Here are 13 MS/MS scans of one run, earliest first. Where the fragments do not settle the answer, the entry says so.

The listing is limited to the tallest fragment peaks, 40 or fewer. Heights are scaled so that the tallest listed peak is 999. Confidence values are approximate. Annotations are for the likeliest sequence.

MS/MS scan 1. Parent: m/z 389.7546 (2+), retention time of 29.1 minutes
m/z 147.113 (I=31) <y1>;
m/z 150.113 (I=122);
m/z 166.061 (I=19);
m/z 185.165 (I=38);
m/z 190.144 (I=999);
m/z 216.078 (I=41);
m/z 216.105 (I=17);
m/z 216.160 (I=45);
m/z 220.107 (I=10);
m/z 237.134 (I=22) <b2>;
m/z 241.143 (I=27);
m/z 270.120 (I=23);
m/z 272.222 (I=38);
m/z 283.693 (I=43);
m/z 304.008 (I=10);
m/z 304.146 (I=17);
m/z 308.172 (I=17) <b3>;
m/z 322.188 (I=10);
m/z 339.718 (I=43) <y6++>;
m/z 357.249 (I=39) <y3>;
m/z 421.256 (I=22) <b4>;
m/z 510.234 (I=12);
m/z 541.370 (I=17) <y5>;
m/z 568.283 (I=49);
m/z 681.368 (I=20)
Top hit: VHAIPLK as its M+1 isotope
Confidence: 0.75
Runners-up: another sequence or form (prob. 0.25)

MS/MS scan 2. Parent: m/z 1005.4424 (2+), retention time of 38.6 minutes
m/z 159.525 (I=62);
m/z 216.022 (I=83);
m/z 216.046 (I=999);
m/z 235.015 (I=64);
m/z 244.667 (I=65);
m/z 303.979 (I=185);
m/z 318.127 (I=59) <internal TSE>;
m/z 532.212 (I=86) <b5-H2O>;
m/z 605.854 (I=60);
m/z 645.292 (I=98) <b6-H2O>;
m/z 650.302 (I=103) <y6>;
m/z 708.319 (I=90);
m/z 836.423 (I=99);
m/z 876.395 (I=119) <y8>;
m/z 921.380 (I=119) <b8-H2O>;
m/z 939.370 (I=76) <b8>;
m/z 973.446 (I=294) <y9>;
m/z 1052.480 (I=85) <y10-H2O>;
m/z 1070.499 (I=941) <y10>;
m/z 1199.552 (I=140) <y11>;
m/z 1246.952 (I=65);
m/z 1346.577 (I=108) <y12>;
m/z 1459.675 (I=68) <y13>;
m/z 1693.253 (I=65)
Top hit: MTSETLM(ox)EPPPETADKTD as its M+1 isotope
Confidence: 0.90
Modifications: oxidation on M7
Elemental formula: C82H133N19O35S2
Theoretical neutral mass: 2007.8653 Da
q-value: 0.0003

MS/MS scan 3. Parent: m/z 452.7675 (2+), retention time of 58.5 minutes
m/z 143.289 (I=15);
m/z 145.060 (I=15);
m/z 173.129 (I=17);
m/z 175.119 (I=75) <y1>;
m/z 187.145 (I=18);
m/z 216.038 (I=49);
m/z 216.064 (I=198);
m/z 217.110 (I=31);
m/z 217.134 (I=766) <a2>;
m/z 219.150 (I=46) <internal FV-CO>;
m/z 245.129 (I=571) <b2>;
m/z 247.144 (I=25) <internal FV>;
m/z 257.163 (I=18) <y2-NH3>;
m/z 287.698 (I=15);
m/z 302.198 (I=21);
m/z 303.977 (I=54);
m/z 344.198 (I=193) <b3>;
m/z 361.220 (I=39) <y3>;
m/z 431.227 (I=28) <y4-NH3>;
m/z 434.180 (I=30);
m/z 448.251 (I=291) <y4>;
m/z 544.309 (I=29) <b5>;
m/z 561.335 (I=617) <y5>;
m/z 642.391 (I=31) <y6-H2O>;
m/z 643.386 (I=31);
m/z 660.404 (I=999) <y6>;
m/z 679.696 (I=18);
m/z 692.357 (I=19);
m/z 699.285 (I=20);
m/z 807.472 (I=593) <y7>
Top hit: PFVLSSVR
Confidence: 0.99
Modifications: none
Elemental formula: C42H69N11O11
Theoretical neutral mass: 903.5178 Da
Mass error: +2.9 ppm
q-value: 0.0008

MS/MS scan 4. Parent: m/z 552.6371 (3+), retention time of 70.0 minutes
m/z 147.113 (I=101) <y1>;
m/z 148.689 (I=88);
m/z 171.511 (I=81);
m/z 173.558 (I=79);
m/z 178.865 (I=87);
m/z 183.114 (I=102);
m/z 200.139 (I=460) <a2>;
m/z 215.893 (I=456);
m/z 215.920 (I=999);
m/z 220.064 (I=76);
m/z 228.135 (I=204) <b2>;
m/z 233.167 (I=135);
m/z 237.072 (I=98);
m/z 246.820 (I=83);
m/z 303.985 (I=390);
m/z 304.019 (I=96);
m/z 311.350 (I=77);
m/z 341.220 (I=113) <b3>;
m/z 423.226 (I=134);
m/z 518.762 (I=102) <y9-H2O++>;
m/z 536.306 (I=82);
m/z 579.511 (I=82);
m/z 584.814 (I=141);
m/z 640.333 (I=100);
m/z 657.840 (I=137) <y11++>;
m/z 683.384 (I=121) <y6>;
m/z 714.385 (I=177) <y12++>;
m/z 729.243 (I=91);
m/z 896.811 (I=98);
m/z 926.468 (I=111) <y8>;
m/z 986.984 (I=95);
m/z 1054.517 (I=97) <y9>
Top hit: NLLFLQQDHANTLK as its M+1 isotope
Confidence: 0.90
Modifications: none
Elemental formula: C74H119N21O22
Theoretical neutral mass: 1653.8839 Da
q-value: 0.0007

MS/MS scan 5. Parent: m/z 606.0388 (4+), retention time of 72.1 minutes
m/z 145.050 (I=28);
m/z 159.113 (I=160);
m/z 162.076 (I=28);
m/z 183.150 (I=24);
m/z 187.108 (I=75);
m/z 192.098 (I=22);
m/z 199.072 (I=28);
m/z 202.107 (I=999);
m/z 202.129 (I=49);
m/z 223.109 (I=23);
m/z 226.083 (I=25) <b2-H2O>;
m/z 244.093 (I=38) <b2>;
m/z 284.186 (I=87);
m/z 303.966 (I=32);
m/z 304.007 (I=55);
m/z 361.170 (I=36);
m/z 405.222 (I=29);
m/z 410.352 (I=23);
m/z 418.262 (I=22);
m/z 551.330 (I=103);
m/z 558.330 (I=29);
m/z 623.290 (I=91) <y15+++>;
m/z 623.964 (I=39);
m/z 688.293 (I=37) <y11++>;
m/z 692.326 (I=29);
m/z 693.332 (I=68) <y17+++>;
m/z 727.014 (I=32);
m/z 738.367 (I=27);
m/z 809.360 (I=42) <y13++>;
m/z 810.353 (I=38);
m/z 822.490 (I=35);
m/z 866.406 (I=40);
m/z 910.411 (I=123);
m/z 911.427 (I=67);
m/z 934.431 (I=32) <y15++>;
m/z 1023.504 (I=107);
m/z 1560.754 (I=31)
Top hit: NEVPIHLELASMTDRDYM(ox)NR as its M+1 isotope
Confidence: 0.40
Runners-up: NEVPIHLELASM(ox)TDRDYMNR as its M+1 isotope (prob. 0.35); another sequence or form (prob. 0.25)
The fragments leave the site open.

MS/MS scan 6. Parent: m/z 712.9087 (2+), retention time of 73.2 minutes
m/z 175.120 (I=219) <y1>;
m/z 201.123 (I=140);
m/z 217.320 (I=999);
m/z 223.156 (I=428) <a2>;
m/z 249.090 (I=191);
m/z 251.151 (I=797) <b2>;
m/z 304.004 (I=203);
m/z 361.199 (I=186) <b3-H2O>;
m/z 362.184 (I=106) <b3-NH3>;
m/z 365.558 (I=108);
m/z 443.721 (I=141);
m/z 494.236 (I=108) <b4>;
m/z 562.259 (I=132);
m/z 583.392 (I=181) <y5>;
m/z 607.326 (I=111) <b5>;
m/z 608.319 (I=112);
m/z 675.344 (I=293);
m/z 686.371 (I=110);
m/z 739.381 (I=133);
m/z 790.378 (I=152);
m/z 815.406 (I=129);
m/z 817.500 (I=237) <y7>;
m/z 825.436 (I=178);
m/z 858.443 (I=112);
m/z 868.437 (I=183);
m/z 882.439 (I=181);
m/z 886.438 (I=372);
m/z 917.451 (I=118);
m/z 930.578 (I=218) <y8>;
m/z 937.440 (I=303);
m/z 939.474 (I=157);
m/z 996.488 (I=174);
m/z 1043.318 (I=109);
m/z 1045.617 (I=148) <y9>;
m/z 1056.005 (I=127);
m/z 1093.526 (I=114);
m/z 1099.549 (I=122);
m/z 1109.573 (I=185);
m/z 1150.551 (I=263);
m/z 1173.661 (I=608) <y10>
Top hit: HLQDLYAPLVVR as its M+1 isotope
Confidence: 0.99
Modifications: none
Elemental formula: C66H106N18O17
Theoretical neutral mass: 1422.7983 Da
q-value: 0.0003

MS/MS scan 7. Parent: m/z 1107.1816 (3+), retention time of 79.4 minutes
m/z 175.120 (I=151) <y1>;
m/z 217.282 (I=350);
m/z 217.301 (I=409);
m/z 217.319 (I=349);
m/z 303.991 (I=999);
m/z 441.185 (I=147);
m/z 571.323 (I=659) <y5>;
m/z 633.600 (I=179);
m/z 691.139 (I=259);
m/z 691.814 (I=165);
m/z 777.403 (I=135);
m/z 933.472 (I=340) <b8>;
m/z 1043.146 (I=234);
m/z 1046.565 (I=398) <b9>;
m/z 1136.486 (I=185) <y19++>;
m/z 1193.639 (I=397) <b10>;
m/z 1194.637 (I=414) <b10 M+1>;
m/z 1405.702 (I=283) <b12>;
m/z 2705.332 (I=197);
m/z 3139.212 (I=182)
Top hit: RGELVSYQIFPDPEEEQQDQDQDPAEVR as its M+2 isotope
Confidence: 0.60
Runners-up: another sequence or form (prob. 0.40)

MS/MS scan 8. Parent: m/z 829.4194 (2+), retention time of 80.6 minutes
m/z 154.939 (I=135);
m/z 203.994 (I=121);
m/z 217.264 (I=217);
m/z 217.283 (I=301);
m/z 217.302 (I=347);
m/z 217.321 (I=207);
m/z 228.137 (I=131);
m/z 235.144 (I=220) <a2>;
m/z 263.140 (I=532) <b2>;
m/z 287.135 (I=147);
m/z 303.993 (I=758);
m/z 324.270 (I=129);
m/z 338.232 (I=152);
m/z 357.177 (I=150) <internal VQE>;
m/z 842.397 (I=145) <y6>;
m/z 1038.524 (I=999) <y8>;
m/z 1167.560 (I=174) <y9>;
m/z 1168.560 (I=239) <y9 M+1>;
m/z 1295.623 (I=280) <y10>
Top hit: VYVQEPVYEEFVR as its M+1 isotope
Confidence: 0.90
Modifications: none
Elemental formula: C78H113N17O23
Theoretical neutral mass: 1655.8195 Da
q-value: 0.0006

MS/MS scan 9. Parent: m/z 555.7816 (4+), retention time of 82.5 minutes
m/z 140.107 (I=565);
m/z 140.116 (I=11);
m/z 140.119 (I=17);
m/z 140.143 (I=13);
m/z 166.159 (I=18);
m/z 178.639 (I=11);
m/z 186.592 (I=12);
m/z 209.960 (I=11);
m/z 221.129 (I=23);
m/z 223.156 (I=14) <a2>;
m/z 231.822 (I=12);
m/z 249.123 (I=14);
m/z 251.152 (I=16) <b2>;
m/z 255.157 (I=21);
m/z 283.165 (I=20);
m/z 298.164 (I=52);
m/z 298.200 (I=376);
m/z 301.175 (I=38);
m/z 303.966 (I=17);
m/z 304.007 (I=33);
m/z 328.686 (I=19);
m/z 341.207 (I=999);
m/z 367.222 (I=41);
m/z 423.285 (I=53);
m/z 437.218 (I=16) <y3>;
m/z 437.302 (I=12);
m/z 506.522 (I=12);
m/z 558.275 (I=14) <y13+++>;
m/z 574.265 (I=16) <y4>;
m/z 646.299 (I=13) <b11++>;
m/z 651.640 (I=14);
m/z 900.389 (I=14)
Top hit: HLAQPHIDYSELLQHFDR as its M+1 isotope
Confidence: 0.40
Runners-up: another sequence or form (prob. 0.60)

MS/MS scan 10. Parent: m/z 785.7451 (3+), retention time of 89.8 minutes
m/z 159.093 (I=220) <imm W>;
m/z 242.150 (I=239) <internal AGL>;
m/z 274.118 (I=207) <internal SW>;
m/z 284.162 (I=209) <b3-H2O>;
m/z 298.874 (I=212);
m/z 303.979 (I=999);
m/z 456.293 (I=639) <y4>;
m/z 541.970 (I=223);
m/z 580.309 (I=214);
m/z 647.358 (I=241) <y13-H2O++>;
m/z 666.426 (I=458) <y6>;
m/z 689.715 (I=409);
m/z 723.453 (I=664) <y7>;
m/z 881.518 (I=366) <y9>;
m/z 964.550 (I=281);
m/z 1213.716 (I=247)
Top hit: ITSWAQAGLDPSVM(ox)GTGPIPAIR as its M+1 isotope
Confidence: 0.60
Runners-up: another sequence or form (prob. 0.40)

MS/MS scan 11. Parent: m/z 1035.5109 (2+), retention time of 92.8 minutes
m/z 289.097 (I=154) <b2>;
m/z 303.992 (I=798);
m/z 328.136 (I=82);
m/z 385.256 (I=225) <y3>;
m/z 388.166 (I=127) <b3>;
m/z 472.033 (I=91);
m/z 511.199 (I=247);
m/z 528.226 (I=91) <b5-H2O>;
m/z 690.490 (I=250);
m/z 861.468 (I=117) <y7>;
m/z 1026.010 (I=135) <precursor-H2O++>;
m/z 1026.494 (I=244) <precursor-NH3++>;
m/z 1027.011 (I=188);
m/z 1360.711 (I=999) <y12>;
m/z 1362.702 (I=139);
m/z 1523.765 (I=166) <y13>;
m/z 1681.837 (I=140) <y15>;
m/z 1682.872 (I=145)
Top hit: QC(cam)VSAYPESSVTIFDLPR as its M+1 isotope
Confidence: 0.90
Modifications: carbamidomethylation on C2
Elemental formula: C91H141N23O30S
Theoretical neutral mass: 2067.9935 Da
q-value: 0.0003

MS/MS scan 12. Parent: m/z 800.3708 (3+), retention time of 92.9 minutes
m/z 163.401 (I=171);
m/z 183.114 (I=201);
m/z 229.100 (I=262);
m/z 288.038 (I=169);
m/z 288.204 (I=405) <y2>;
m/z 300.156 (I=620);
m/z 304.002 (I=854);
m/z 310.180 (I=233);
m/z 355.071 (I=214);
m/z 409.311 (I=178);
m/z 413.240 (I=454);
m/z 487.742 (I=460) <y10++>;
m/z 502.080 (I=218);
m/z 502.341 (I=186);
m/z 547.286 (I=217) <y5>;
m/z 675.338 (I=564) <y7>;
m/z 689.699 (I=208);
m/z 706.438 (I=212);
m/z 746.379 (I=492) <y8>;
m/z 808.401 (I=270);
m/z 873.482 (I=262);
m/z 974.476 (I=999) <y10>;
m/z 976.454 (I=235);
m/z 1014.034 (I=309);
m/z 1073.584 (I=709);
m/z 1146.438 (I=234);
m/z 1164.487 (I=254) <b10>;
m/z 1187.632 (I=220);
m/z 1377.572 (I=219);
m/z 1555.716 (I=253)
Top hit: LDSESLC(cam)TEEIFPMAGAGSDLR as its M+1 isotope
Confidence: 0.90
Modifications: carbamidomethylation on C7
Elemental formula: C100H160N26O38S2
Theoretical neutral mass: 2397.0828 Da
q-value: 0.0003

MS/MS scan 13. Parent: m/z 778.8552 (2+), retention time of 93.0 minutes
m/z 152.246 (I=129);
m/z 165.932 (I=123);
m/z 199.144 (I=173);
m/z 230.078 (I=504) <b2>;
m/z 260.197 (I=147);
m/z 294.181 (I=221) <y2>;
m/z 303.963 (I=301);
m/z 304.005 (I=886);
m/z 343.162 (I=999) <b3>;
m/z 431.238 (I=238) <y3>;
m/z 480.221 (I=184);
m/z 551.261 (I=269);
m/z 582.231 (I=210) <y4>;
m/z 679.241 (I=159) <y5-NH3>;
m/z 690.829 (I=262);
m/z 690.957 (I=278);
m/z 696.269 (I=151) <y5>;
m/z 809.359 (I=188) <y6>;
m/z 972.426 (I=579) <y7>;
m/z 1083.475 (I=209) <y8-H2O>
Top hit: NDLLEYINC(triox)HFK
Confidence: 0.90
Modifications: trioxidation on C9
Elemental formula: C68H101N17O23S
Theoretical neutral mass: 1555.6977 Da
Mass error: -1.2 ppm
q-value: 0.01

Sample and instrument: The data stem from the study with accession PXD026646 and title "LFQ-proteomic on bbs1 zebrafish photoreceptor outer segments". Sample source (organism): Danio rerio. Digestion: trypsin. The mass spectrometer used was Q Exactive HF, with HCD as the fragmentation method.